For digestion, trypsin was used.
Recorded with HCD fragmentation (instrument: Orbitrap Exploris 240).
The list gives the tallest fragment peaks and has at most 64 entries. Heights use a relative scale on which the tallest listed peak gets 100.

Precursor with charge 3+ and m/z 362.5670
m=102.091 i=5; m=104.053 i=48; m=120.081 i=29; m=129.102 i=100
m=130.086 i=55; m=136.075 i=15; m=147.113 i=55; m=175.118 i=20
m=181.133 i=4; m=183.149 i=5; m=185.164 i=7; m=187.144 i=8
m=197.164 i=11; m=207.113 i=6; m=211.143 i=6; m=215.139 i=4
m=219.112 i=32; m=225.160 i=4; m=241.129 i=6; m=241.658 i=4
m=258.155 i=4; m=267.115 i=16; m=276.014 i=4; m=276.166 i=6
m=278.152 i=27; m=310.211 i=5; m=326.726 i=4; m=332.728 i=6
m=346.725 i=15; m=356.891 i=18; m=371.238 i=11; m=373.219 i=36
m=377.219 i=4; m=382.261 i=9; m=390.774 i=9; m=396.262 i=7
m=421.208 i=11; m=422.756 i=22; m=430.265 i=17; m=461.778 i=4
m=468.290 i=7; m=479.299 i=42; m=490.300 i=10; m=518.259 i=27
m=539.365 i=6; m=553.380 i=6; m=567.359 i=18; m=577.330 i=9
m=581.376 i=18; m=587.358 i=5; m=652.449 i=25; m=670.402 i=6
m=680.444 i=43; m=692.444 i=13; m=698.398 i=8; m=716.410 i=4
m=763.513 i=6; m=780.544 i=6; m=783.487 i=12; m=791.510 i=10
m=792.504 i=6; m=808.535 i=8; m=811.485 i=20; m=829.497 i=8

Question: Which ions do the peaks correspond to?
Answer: 104.05 [M immonium], 129.10 [y1-18], 130.09 [y1-17], 147.11 [y1], 225.16 [b2-17], 241.66 [b4-17^2], 278.15 [y2], 310.21 [internal PLV], 346.73 [b6-17^2], 356.89 [prec-17^3], 371.24 [internal LTR], 377.22 [y3], 396.26 [b7-17^2], 422.76 [y7^2], 461.78 [b8-17^2], 468.29 [internal LTRP], 479.30 [y8^2], 490.30 [y4], 587.36 [y5], 692.44 [b6-17], 780.54 [a7], 791.51 [b7-17], 808.54 [b7]

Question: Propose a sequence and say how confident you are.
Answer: KLTRPLVMK
Probability: 99%

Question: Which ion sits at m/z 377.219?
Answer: m/z 377.219 is identified as y3, representing the last 3 residues (VMK), charge 1+.

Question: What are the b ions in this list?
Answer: b7.

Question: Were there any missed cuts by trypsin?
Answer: 1, located after K1.